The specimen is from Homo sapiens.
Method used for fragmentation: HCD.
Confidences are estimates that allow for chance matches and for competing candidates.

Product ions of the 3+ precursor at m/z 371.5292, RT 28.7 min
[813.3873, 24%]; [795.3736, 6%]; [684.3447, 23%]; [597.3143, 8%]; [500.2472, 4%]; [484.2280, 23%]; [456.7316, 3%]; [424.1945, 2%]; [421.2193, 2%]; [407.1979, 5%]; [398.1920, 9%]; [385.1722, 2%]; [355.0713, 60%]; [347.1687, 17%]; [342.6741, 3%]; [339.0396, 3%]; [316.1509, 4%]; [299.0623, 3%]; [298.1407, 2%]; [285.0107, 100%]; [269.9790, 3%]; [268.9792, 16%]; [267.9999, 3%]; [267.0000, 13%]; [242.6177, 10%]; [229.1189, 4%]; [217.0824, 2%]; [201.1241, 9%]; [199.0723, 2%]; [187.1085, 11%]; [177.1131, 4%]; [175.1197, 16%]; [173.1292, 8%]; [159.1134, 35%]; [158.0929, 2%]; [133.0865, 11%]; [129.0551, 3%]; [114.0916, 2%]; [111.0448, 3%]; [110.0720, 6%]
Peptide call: ISVESLHGDR
Conf.: 99%
PTMs: none | Elemental formula: C46H77N15O17 | Calculated monoisotopic mass: 1111.5622 Da | Precursor error: +3.2 ppm | Share of listed intensity explained: 39% | Bonds covered: 8 of 9 | Protein: Probable ATP-dependent RNA helicase DDX43 (DDX43, Q9NXZ2) | Residues: 512-521 | Residues the ladder does not order: G8-D9
Matched peaks: imm(H) (110.0720), y1-NH3 (158.0929), a2 (173.1292), y1 (175.1197), b2 (201.1241), y4++ (242.6177), internal-SVE-H2O (298.1407), internal-SVE (316.1509), y6++ (342.6741), y3 (347.1687), y7-H2O++ (398.1920), y7++ (407.1979), y8++ (456.7316), y4 (484.2280), y9++ (500.2472), y5 (597.3143), y6 (684.3447), y7-H2O (795.3736), y7 (813.3873)